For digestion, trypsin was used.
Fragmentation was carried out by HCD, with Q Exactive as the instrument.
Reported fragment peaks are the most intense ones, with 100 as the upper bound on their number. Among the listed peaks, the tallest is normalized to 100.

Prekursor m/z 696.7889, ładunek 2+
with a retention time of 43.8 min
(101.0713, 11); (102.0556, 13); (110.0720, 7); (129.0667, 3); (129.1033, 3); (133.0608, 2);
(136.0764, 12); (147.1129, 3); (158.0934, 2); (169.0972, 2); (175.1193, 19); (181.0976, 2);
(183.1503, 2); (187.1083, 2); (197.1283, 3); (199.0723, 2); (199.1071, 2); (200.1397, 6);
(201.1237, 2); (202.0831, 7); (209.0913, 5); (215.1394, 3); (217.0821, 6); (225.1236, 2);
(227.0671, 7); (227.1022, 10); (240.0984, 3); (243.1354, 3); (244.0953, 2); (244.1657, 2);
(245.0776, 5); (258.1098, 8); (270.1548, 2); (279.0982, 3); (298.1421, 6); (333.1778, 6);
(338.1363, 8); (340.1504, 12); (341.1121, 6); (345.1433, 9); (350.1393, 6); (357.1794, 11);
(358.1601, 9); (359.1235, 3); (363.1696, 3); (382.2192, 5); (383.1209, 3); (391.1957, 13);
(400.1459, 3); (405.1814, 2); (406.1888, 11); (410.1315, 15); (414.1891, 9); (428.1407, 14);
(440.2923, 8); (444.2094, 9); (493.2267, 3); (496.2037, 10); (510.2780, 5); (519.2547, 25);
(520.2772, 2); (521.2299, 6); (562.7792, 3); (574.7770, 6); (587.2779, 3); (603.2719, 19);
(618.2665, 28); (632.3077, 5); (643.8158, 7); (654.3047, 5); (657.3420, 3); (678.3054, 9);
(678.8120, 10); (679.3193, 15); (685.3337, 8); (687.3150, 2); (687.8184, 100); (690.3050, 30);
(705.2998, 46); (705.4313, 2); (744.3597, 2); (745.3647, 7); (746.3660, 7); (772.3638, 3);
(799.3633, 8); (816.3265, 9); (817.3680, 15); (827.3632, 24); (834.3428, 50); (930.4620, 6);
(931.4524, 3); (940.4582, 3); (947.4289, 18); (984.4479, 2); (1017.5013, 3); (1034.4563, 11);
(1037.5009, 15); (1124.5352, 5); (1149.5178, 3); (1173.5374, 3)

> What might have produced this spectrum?
EDNSLESPDAC[Carbamidomethyl]R - 0.99

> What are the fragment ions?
{"175.12": "y1", "406.19": "y3", "618.27": "y5", "705.30": "y6", "834.34": "y7", "947.43": "y8", "1034.46": "y9", "245.08": "b2", "359.12": "b3", "158.09": "y1-NH3", "816.33": "y7-H2O", "227.07": "b2-H2O", "341.11": "b3-H2O", "428.14": "b4-H2O", "102.06": "a1", "217.08": "a2", "444.21": "int. NSLE"}

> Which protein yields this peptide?
Endoplasmic reticulum-Golgi intermediate compartment protein (ERGIC2, E1C3D3, Gallus gallus), residues 160 to 171.

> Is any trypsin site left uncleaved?
Zero missed sites.

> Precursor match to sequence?
Against the calculated m/z of 696.7884, the error is +0.7 ppm.

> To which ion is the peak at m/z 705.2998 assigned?
m/z 705.2998 is y6: the last 6 residues (SPDACR), charge 1+.